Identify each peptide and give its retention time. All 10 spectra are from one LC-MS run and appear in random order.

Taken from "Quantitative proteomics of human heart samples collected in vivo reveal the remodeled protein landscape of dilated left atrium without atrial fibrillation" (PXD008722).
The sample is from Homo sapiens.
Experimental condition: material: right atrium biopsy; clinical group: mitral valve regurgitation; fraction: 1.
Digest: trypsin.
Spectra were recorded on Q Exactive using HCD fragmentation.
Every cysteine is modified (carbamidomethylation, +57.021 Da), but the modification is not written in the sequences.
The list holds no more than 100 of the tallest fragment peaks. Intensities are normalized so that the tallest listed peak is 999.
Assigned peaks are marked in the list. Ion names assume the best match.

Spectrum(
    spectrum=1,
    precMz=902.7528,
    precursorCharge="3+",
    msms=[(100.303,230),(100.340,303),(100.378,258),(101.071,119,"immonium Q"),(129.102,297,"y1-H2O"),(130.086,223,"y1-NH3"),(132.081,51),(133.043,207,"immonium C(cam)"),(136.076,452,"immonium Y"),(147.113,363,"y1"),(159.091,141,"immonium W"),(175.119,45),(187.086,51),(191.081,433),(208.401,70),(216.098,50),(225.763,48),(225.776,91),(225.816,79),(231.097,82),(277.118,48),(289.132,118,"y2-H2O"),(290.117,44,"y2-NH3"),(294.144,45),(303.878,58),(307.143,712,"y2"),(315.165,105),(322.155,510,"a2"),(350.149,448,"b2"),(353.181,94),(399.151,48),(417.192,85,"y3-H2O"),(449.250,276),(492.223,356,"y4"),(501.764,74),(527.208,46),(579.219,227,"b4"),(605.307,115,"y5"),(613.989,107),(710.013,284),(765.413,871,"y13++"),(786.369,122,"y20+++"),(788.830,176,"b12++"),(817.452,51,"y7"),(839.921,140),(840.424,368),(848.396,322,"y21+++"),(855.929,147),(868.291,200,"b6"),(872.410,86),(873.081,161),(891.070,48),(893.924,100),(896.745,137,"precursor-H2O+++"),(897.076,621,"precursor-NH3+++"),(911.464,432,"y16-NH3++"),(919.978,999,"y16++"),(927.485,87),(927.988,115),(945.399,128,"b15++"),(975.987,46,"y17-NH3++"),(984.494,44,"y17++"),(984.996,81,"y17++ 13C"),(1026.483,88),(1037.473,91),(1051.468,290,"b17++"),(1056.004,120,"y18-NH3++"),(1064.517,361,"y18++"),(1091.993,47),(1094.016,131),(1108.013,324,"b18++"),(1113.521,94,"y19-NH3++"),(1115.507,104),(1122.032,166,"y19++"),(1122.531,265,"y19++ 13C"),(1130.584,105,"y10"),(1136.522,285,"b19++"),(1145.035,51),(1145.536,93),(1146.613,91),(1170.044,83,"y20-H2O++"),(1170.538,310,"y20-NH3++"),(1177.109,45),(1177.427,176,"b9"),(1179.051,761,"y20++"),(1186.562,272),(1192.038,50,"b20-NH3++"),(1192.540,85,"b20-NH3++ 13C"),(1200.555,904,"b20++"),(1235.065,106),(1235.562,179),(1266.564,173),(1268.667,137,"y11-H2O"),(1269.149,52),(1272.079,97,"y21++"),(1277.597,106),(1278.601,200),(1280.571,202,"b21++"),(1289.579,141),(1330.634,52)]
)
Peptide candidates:
- YWNDCEPPDSRRPSEIVIGQCK (prob. 99%)
RT (min): 35.6

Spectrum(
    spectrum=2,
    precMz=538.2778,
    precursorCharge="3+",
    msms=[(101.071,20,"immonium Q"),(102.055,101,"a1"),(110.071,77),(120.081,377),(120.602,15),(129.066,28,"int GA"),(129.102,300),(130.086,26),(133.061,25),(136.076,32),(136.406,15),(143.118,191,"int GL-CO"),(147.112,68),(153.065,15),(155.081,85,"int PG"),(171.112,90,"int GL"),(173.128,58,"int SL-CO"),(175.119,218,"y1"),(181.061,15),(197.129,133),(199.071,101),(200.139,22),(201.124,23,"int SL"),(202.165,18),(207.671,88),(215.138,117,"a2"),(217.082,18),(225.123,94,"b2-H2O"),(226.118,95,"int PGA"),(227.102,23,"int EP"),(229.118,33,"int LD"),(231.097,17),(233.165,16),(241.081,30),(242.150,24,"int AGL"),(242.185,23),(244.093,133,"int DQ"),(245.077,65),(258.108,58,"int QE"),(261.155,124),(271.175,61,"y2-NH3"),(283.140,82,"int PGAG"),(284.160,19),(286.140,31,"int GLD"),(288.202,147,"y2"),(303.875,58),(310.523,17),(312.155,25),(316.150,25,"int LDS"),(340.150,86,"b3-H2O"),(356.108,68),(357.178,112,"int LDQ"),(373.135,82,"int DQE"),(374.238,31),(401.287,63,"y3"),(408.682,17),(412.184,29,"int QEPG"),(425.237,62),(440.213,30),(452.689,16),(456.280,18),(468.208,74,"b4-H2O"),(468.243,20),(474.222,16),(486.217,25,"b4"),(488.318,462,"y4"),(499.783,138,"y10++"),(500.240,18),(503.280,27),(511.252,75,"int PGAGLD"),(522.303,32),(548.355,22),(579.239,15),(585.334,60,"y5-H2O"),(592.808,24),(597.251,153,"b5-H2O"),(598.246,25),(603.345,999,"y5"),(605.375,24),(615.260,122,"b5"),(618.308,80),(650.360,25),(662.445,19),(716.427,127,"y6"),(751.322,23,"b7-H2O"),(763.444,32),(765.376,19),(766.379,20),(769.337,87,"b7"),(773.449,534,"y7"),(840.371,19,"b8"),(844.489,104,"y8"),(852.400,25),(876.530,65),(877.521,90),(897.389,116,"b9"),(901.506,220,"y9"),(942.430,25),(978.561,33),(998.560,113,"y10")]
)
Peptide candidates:
- ELDQEPGAGLDSLIR (prob. 99%)
RT (min): 51.3

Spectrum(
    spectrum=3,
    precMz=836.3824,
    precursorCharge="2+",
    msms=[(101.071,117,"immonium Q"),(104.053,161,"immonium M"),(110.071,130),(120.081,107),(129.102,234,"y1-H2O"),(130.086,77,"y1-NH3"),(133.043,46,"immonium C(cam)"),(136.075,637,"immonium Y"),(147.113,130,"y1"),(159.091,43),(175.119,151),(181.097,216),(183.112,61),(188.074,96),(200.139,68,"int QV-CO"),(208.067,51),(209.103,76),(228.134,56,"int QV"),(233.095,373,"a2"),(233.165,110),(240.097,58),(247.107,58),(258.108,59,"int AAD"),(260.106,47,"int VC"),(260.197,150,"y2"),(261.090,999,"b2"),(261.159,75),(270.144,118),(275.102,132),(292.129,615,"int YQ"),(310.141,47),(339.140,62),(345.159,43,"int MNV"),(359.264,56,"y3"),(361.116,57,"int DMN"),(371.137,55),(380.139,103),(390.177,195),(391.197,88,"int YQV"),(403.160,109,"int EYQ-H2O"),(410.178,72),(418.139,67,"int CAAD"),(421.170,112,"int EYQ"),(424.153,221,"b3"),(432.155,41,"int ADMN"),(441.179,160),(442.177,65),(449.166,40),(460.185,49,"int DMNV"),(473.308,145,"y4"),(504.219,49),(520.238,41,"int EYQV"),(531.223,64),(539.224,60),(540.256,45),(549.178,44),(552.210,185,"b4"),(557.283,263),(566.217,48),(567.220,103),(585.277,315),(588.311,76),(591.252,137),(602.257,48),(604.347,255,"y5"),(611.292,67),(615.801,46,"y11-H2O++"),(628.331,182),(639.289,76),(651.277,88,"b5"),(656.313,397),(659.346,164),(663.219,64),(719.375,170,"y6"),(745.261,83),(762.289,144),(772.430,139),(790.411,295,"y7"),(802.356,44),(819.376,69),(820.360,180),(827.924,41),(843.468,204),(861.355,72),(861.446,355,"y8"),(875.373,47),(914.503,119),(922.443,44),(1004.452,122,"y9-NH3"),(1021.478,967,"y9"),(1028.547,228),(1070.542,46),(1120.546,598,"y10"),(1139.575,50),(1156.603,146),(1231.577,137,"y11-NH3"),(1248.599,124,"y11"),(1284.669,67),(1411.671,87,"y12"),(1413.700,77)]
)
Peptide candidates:
- MEYQVCAADMNVLK (prob. 99%)
RT (min): 46.6

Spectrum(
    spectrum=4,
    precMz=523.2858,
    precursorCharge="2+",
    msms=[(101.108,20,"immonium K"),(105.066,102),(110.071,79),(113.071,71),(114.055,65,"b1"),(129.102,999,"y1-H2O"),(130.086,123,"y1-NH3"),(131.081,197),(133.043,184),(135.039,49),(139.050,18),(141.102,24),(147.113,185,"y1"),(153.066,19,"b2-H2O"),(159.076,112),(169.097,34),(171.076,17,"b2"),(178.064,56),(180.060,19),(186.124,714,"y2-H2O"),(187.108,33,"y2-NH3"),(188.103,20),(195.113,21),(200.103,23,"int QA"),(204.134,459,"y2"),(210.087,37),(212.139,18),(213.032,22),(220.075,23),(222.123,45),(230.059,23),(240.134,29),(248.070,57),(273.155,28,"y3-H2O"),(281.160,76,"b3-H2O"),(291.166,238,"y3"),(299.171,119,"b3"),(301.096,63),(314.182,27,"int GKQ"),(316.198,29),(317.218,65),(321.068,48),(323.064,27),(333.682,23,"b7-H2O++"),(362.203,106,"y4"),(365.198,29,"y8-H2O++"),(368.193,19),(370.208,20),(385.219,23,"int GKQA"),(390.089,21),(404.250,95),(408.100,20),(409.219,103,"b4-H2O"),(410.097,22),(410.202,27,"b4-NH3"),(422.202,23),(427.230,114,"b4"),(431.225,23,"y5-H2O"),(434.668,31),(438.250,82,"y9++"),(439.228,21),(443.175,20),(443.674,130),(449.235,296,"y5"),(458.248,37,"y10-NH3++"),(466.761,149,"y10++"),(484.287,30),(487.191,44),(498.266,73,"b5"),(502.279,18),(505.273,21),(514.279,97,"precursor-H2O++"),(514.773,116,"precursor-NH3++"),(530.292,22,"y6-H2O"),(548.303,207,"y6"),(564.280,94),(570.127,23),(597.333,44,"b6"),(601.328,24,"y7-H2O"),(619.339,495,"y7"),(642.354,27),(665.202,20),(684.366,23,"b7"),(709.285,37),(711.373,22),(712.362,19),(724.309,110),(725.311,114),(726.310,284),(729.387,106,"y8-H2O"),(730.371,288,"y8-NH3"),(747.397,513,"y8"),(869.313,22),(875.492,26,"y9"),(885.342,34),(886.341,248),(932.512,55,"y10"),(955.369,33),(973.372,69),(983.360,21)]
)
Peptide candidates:
- (ac)-AGKQAVSASGK (prob. 99%)
Probably co-isolated: ASCCCSLGK (2+), giving 159.076 [b2]; 317.218 [y3]; 404.250 [y4]; 564.280 [y5]; 724.309 [y6]
RT (min): 9.3

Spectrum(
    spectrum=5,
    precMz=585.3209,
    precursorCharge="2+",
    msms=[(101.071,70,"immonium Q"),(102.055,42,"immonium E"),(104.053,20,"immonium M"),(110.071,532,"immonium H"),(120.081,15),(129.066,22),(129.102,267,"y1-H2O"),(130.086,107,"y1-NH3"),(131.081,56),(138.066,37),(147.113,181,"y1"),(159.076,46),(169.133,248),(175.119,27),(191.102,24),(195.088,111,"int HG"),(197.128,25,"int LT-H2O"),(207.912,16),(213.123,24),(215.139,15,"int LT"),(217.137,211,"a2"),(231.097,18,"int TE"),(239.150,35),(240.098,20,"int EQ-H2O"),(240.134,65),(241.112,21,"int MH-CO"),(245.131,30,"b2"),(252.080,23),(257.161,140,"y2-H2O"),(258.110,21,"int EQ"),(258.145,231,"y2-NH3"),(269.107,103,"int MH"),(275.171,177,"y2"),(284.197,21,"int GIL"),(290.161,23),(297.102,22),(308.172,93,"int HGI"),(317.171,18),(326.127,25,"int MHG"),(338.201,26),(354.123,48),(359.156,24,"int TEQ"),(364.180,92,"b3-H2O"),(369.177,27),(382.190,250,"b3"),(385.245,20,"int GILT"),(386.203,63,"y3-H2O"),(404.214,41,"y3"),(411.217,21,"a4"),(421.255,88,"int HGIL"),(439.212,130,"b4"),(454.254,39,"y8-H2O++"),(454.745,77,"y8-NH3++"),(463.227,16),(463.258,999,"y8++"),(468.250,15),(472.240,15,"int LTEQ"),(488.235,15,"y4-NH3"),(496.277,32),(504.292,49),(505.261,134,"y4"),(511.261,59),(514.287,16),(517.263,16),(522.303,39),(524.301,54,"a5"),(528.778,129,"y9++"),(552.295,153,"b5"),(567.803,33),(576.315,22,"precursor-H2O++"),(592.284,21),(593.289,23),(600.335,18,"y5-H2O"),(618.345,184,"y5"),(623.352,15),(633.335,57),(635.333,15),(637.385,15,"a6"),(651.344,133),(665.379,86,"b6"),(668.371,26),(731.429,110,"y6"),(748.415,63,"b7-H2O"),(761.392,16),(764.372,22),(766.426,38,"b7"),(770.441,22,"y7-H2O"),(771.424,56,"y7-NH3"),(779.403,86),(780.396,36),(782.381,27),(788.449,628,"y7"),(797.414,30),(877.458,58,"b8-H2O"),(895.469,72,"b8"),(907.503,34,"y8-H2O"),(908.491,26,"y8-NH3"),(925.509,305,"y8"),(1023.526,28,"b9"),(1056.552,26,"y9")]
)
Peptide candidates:
- LMHGILTEQK (prob. 99%)
RT (min): 23.0

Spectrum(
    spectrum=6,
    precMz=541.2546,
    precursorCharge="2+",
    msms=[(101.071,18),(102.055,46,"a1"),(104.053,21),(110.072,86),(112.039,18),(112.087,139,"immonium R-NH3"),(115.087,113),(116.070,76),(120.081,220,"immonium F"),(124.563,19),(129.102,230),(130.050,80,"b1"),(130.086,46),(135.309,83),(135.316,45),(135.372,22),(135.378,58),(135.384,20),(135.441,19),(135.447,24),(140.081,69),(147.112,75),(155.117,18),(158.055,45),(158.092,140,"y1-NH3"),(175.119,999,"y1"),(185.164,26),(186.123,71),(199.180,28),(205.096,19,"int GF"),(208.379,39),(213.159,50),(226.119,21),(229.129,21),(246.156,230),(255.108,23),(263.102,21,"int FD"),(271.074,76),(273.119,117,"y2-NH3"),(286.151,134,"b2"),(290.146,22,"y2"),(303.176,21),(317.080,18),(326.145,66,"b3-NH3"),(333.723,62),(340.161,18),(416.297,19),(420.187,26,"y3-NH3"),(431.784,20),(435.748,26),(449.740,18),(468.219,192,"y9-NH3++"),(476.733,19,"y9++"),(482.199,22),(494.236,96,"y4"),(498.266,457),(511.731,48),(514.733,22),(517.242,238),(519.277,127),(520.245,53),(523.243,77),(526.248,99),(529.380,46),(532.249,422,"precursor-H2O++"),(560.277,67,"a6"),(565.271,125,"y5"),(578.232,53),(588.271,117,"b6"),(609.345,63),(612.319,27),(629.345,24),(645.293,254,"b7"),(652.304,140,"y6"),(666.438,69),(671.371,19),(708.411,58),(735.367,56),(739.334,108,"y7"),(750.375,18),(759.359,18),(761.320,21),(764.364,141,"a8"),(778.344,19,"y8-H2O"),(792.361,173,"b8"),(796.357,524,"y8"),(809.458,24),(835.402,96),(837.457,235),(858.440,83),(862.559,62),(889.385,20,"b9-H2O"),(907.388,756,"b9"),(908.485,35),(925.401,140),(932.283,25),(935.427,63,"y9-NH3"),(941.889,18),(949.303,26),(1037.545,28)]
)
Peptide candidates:
- (ac)-SRGSSAGFDR (prob. 99%)
RT (min): 12.4

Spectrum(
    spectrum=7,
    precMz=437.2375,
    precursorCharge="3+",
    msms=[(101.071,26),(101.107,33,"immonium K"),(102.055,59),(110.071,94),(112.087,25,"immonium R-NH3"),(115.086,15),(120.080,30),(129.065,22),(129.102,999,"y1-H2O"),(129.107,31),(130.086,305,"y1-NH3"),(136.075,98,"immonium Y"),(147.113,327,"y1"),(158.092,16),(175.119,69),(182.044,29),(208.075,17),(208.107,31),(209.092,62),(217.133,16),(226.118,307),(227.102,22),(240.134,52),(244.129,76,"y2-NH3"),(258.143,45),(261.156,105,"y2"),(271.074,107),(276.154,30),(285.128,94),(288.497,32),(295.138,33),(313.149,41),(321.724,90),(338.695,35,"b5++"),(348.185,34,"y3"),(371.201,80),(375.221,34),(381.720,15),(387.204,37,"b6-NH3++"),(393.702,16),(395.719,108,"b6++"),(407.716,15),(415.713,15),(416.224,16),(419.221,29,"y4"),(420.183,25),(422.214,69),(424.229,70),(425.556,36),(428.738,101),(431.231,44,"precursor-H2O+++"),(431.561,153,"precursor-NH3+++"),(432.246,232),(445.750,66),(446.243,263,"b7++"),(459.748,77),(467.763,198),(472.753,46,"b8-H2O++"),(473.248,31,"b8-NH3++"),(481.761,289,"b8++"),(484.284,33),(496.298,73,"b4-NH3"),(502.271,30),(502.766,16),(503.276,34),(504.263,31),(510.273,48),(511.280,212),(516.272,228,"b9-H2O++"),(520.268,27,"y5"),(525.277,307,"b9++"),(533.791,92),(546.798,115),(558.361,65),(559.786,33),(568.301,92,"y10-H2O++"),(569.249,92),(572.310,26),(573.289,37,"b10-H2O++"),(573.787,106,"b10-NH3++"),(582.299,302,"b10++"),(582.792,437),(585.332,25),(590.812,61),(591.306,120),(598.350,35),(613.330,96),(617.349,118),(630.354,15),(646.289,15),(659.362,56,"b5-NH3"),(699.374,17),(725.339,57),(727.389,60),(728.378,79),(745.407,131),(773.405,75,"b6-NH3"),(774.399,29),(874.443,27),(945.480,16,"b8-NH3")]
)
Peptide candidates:
- RRLSYNTASNK (prob. 99%)
RT (min): 7.4

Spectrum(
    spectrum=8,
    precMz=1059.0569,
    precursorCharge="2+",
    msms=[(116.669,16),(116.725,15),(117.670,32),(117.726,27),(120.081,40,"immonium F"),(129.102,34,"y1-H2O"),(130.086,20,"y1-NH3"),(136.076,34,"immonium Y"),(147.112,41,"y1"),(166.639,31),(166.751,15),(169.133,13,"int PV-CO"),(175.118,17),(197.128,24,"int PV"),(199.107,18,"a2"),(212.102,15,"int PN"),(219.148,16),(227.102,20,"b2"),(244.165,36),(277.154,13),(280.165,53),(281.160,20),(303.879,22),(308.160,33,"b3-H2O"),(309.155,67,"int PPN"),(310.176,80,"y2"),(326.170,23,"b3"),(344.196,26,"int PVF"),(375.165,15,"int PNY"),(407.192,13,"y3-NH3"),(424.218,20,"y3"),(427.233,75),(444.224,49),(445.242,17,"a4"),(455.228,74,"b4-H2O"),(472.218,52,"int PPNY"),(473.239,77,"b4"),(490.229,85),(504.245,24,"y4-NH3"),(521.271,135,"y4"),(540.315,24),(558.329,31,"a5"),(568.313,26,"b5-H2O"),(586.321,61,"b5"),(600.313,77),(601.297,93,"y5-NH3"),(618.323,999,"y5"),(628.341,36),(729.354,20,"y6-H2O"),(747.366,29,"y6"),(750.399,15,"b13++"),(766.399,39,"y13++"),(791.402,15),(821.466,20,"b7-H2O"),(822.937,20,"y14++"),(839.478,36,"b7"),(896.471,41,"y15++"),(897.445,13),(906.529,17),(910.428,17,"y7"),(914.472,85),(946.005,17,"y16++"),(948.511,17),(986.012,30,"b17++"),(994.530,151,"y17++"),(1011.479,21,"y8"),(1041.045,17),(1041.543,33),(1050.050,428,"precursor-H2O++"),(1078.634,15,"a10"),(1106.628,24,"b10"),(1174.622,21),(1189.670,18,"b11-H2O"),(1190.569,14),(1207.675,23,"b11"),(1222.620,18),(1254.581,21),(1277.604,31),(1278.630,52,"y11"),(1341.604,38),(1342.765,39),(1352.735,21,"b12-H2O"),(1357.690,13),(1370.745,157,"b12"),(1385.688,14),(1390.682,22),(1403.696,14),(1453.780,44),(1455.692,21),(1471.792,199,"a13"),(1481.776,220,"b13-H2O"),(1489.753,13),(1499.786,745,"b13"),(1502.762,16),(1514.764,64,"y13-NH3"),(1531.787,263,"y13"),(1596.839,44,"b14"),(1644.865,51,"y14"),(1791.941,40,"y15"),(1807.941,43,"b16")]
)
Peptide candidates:
- EPVFIPRPGITYEPPNYK (prob. 99%)
RT (min): 46.8

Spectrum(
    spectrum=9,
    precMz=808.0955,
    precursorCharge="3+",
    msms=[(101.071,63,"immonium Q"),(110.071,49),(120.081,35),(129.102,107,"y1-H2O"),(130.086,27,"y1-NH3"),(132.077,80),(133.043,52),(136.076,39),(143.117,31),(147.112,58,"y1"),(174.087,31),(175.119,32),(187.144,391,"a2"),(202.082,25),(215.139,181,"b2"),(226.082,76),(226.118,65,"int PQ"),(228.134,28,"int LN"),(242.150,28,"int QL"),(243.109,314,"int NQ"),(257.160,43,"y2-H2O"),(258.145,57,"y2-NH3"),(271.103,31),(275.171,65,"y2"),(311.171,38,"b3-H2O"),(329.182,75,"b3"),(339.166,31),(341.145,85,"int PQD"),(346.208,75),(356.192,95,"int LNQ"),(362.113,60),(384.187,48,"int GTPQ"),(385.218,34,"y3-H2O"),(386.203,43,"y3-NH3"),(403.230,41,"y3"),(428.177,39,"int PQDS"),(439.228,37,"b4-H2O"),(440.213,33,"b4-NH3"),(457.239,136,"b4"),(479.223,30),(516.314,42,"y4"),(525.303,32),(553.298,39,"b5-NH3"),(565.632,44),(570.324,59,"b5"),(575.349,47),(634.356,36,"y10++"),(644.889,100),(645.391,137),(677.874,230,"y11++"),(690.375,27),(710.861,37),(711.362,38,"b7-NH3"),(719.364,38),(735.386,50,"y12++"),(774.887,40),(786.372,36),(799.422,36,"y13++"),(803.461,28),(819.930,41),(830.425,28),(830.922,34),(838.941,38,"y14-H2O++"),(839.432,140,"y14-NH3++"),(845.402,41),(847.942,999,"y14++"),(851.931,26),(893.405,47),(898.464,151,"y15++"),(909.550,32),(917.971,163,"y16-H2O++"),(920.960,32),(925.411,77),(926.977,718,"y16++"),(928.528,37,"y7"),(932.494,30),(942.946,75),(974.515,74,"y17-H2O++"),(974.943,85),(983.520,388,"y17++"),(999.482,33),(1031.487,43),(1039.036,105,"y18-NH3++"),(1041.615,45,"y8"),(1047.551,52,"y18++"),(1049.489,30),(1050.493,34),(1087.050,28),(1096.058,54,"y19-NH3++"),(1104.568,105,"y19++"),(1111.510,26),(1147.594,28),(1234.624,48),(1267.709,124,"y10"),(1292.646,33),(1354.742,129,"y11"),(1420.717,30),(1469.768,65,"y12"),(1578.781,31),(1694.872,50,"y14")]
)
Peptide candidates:
- TLNQLGTPQDSPELRQQLQQK (prob. 99%)
RT (min): 36.5

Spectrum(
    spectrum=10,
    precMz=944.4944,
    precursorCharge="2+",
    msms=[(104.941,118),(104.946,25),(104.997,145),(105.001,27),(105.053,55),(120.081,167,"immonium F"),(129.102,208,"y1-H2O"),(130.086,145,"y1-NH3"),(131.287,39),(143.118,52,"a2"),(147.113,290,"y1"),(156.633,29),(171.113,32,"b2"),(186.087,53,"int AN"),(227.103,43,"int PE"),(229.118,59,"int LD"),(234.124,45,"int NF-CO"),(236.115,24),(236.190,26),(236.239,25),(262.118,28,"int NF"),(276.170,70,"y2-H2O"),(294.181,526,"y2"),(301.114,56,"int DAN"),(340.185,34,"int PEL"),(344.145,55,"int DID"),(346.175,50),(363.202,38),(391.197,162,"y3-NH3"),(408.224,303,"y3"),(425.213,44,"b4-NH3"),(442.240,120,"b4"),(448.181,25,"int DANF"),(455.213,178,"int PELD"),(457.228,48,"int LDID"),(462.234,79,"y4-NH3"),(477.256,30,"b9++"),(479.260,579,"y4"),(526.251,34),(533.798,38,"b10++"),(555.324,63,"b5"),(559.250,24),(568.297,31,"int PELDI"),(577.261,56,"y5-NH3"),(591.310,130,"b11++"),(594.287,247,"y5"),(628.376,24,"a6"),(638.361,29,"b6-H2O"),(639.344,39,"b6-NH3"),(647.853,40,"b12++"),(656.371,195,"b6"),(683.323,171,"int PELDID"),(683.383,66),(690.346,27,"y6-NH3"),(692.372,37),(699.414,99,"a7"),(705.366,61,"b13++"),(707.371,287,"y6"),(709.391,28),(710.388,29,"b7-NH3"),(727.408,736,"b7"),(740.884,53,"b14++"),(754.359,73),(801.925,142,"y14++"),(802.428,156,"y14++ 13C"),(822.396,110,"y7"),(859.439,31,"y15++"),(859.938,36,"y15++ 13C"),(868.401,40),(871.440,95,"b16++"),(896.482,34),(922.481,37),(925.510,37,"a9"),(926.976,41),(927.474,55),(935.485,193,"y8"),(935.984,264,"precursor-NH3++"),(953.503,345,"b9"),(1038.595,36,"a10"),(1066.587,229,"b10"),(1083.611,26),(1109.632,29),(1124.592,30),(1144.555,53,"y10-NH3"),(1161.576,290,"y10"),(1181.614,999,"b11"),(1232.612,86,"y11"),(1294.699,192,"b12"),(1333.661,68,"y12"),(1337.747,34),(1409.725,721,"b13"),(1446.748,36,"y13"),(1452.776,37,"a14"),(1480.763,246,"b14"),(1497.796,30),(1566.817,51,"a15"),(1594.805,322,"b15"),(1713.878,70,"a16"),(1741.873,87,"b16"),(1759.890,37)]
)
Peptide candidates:
- AVDRLTAPELDIDANFK (prob. 99%)
RT (min): 49.0